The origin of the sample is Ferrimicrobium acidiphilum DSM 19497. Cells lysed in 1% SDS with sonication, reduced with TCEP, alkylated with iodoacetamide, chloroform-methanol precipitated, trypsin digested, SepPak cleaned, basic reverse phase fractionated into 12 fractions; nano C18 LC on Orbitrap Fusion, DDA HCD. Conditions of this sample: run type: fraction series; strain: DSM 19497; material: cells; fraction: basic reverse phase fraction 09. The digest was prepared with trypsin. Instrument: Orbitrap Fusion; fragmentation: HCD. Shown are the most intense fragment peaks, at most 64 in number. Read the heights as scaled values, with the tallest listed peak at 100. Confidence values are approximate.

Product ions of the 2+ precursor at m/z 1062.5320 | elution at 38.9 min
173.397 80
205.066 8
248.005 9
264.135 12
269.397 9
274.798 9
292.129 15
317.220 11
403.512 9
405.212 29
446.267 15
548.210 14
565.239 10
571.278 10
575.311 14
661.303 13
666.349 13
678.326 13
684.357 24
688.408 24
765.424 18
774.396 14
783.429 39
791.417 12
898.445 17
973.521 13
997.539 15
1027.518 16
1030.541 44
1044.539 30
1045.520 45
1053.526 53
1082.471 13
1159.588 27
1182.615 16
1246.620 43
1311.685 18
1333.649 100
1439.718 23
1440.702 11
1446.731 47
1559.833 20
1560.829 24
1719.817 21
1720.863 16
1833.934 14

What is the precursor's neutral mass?
That works out to 2123.049 Da: (m/z − 1.00728) × 2.

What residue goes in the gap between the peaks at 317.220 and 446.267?
A residue mass of 129.043, that of glutamate (E), matches the observed gap of 129.047.

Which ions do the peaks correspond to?
317.220 → y3 +VAK
446.267 → y4 +E
575.311 → y5 +E
973.521 → y9
1030.541 → y10 +G
1159.588 → y11 +E
1246.620 → y12 +S
1333.649 → y13 +S
1446.731 → y14 +L
1559.833 → y15 +L
1719.817 → y16 +C[Carbamidomethyl]
292.129 → b2 +QY
405.212 → b3 +L
565.239 → b4 +C[Carbamidomethyl]
678.326 → b5 +L
791.417 → b6 +L
548.210 → b4-NH3
661.303 → b5-NH3
774.396 → b6-NH3
264.135 → a2
1053.526 → p-H2O(2+)
1560.829 → y15 13C

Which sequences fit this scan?
QYLC[Carbamidomethyl]LLSSEGGVEIEEVAK (firm)

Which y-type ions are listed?
y3, y4, y5, y9, y10, y11, y12, y13, y14, y15 and y16.

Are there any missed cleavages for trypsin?
The peptide contains none.

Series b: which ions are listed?
b2, b3, b4, b5 and b6.

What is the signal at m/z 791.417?
You are looking at b6 at m/z 791.417, which corresponds to the first 6 residues (QYLCLL), charge 1+.